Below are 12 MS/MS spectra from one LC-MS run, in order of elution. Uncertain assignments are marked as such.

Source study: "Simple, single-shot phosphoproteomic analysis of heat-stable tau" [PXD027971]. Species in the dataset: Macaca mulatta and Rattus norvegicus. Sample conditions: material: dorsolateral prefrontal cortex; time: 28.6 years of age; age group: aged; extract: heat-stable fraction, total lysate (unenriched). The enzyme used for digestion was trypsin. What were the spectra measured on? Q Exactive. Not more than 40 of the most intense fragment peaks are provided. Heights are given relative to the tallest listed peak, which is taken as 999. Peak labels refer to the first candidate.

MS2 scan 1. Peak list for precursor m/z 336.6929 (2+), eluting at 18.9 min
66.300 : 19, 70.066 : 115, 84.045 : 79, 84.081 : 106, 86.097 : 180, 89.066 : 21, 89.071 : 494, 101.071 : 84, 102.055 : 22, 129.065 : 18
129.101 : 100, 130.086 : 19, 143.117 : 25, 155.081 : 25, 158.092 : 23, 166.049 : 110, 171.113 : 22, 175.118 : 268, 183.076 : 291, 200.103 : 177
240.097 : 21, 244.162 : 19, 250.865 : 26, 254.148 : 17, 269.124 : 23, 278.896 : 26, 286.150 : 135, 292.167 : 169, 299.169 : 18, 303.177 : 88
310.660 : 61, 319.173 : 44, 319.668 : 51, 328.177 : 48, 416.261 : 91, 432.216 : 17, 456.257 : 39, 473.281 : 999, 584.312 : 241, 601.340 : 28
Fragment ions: no ion series assigned
ID: no reliable match

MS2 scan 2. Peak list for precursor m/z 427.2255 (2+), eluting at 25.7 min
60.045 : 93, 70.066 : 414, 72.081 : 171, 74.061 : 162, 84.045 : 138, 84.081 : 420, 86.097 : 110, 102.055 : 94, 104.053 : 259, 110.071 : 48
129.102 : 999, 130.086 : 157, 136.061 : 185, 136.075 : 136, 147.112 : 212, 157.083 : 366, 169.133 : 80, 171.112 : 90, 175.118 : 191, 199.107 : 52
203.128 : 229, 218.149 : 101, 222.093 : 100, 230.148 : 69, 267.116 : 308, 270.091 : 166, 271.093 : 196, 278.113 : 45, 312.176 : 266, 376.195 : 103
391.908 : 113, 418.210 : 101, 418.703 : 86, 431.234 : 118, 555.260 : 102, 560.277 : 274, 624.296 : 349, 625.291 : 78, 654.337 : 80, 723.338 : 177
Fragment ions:
147.112,y1 +K
218.149,y2 +A
624.296,y5 +YNE
230.148,b2 +TK
129.102,y1-18
130.086,y1-17
74.061,a1
84.045,E-18 immonium
84.081,K-17 immonium
102.055,E immonium
136.075,Y immonium
ID: TKYNEAK
Confidence in the match: about even

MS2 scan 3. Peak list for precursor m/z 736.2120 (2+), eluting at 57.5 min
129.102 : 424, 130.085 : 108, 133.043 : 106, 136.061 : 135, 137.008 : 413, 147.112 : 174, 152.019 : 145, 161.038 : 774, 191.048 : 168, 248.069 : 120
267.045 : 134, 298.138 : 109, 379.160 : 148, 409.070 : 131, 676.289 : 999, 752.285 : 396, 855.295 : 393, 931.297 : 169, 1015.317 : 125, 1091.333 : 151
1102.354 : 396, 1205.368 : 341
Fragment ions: no ion series assigned
ID: unidentified

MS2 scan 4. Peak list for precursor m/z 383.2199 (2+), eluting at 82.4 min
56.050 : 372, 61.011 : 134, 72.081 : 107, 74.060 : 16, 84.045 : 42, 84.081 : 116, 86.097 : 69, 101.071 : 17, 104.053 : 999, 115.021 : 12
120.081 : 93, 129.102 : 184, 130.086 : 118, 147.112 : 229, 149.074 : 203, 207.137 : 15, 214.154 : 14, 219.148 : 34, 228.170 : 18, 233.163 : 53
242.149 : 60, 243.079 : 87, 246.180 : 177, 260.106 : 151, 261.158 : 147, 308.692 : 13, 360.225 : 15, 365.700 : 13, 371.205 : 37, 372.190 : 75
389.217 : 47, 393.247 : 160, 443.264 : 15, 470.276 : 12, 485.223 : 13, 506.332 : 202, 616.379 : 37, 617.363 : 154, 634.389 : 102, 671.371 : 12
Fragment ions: no ion series assigned
ID: none found

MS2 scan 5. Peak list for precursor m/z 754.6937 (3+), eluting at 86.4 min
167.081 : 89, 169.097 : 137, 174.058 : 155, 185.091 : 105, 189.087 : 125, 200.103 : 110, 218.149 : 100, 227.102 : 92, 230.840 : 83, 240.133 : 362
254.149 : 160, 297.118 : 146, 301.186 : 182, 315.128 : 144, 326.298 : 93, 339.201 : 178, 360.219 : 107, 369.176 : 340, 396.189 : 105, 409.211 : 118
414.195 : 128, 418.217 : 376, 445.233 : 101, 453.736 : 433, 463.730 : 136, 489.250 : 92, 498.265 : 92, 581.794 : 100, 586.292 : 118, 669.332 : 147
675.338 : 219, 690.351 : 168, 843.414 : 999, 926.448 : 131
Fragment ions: no ion series assigned
ID: not identified

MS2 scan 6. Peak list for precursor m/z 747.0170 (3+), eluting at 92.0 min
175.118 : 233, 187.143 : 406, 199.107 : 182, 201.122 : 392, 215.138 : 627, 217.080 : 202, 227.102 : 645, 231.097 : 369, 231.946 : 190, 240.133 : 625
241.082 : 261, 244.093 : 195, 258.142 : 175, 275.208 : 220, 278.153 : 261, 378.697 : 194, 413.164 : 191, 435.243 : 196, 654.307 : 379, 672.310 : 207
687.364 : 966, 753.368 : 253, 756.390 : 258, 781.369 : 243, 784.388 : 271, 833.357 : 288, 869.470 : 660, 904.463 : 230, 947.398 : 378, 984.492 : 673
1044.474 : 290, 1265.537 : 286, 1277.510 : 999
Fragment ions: no ion series assigned
ID: unknown

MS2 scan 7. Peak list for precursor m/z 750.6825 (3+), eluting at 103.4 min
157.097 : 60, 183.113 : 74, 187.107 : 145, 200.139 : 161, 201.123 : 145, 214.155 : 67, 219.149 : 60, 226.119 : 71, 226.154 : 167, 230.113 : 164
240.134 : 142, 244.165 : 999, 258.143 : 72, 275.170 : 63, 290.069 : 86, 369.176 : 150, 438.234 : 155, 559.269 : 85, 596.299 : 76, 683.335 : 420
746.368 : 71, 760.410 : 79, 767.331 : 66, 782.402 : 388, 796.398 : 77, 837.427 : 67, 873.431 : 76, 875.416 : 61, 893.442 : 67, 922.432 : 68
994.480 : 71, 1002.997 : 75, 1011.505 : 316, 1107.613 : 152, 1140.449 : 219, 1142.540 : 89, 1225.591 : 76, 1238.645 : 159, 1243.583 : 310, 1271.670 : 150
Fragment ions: no ion series assigned
ID: unidentified

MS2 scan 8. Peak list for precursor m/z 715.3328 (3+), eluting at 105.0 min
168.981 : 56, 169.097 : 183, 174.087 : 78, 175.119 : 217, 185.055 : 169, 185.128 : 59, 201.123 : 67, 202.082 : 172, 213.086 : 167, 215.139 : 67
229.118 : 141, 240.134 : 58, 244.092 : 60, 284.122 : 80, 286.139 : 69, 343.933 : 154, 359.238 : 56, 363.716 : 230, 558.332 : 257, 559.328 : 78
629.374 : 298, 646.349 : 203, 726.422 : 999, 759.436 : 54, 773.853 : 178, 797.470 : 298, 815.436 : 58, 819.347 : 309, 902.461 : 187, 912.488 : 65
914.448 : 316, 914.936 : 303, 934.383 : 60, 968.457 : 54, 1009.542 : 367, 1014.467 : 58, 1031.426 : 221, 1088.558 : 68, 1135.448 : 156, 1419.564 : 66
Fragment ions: no ion series assigned
ID: no confident match

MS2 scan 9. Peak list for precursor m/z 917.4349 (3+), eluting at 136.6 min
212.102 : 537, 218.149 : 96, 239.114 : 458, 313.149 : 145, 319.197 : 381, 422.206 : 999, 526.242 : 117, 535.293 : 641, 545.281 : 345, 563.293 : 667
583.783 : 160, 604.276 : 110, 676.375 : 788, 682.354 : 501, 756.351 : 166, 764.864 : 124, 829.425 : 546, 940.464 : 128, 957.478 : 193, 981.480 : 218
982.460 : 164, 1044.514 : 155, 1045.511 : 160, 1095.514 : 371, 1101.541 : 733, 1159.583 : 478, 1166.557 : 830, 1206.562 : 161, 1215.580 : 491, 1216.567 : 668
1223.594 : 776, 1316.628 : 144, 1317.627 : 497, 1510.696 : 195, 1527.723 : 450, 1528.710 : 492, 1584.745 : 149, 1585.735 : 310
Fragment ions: no ion series assigned
ID: unidentified

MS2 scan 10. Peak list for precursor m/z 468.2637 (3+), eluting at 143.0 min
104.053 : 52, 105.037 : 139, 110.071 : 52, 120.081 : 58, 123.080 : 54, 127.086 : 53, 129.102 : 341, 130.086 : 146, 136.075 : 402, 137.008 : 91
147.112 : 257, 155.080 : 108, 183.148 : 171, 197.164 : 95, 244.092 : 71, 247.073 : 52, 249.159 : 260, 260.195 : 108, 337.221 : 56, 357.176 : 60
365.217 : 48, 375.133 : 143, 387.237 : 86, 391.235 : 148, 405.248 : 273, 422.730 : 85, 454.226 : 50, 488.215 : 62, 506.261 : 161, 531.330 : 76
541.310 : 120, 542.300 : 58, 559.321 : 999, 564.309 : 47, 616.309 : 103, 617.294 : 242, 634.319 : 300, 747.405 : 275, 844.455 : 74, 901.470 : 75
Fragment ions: no ion series assigned
ID: no peptide assigned

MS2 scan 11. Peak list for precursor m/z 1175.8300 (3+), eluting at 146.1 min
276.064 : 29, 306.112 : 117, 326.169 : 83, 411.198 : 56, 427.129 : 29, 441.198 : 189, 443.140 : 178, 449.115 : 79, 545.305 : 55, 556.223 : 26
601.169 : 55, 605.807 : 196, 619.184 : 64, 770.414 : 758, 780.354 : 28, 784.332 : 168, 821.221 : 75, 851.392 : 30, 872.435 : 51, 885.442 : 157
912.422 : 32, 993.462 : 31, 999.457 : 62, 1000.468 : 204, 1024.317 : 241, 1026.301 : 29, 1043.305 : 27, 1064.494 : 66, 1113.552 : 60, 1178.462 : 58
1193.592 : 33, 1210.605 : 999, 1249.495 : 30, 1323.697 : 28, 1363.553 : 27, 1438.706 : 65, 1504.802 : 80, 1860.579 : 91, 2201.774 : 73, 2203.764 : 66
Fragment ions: no ion series assigned
ID: unidentified

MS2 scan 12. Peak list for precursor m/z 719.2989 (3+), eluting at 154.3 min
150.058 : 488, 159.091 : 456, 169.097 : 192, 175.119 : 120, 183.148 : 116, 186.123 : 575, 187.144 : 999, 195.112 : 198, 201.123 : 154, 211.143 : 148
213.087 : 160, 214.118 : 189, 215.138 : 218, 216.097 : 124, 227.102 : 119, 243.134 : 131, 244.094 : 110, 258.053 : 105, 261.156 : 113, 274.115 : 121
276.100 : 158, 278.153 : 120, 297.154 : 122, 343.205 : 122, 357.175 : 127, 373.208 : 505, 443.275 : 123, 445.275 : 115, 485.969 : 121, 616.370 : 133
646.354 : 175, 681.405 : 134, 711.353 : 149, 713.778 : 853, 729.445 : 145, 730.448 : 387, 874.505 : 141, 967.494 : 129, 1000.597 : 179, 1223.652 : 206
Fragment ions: no ion series assigned
ID: unknown